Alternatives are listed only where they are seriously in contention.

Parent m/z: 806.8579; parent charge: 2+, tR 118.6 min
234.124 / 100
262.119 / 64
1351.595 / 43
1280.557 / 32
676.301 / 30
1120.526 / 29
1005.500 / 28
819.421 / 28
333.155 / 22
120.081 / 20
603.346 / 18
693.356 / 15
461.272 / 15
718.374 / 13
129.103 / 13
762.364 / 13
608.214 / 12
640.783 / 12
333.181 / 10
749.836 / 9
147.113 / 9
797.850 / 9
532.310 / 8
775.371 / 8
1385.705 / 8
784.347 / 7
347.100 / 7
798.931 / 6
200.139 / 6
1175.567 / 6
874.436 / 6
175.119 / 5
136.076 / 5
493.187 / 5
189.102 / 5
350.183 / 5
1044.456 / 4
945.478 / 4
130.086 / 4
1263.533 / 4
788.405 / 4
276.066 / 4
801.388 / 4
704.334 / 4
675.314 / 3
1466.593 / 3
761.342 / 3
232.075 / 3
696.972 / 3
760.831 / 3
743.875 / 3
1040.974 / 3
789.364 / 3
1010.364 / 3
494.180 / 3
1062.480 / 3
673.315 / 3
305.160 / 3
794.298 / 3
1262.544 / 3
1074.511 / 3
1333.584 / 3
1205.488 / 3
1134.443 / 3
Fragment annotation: 147.113 y1+ +K; 333.181 y3+ +GE; 461.272 y4+ +K; 532.310 y5+ +A; 603.346 y6+ +A; 718.374 y7+ +D; 819.421 y8+ +T; 1005.500 y9+ +W; 1120.526 y10+ +D; 1351.595 y12+ +AC(cam); 676.301 y12++; 749.836 y13++ +F; 262.119 b2+ +(cam)-GF; 333.155 b3+ +A; 493.187 b4+ +C(cam); 608.214 b5+ +D; 794.298 b6+ +W; 1010.364 b8+ +TD; 1466.593 b13+; 129.103 y1-H2O+; 130.086 y1-NH3+; 1333.584 y12-H2O+; 234.124 a2+; 305.160 a3+; 797.850 prec-H2O++; 200.139 int. AK; 232.075 int. AC(cam); 276.066 int. C(cam)D; 347.100 int. AC(cam)D; 120.081 imm. F
Proposed peptide: (cam)-GFAC(cam)DWTDAAKGEK (moderate, 80%)
Measured neutral mass: 1611.701 Da

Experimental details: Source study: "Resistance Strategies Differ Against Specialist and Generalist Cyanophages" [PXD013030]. Recorded for this sample: organism: Synechococcus; treatment: cyanophage infection. Cleavage enzyme: trypsin. MS instrument: Q Exactive | fragmentation: HCD.